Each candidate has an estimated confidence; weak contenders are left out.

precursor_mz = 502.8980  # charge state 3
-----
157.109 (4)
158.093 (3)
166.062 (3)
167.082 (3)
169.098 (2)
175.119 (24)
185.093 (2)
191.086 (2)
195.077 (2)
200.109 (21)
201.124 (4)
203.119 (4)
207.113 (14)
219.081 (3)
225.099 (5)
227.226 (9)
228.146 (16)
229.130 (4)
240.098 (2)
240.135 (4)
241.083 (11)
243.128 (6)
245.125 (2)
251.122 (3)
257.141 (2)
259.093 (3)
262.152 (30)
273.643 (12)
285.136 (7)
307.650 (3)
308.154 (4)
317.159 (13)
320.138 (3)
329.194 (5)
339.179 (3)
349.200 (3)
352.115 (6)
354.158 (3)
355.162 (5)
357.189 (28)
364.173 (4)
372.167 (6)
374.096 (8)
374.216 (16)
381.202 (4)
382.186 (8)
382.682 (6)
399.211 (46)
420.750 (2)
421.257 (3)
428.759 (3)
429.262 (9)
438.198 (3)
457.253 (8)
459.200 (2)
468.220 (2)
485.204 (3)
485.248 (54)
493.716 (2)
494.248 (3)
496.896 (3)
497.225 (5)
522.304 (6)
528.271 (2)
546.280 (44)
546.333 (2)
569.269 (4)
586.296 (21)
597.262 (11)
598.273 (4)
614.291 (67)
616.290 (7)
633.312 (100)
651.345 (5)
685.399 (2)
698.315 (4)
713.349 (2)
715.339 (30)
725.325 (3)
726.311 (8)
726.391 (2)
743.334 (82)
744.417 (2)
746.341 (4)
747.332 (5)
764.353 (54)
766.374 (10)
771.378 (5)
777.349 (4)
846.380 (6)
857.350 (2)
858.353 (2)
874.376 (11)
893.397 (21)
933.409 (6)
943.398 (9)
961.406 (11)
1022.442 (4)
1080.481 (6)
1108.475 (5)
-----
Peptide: RAEQEEMSFHSR
ID confidence: 0.99
Molecular formula: C61H95N21O22S
Mass error: +2.7 ppm
Bond coverage: 10 of 11
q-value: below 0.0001
Order taken from the database: R1-A2
Peak labels:
  157.109 y1-H2O
  158.093 y1-NH3
  175.119 y1
  191.086 internal MS-CO
  200.109 y3++
  219.081 internal MS
  225.099 internal HS
  228.146 b2
  241.083 internal EE-H2O
  243.128 b4++
  245.125 y2-NH3
  257.141 internal FH-CO
  259.093 internal EE
  262.152 y2
  273.643 y4++
  285.136 internal FH
  307.650 b5++
  308.154 y5-H2O++
  317.159 y5++
  329.194 a3
  339.179 b3-H2O
  357.189 b3
  372.167 b6++
  381.202 y3-H2O
  382.186 y3-NH3
  382.682 y6++
  399.211 y3
  438.198 y7-H2O++
  457.253 a4
  459.200 internal SFHS
  468.220 b4-NH3
  485.248 b4
  496.896 precursor-H2O+++
  497.225 precursor-NH3+++
  528.271 y4-H2O
  546.280 y4
  586.296 a5
  597.262 b5-NH3
  614.291 b5
  616.290 y5-NH3
  633.312 y5
  715.339 a6
  725.325 b6-H2O
  726.311 b6-NH3
  743.334 b6
  746.341 y6-H2O
  747.332 y6-NH3
  764.353 y6
  846.380 a7
  857.350 b7-NH3
  858.353 b7-NH3 iso1
  874.376 b7
  893.397 y7
  933.409 a8
  943.398 b8-H2O
  961.406 b8
  1022.442 y8
  1080.481 a9
  1108.475 b9

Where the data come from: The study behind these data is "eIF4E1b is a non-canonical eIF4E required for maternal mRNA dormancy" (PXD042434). Taxonomy: Danio rerio. enzyme=trypsin. For these spectra the fragmentation method was HCD.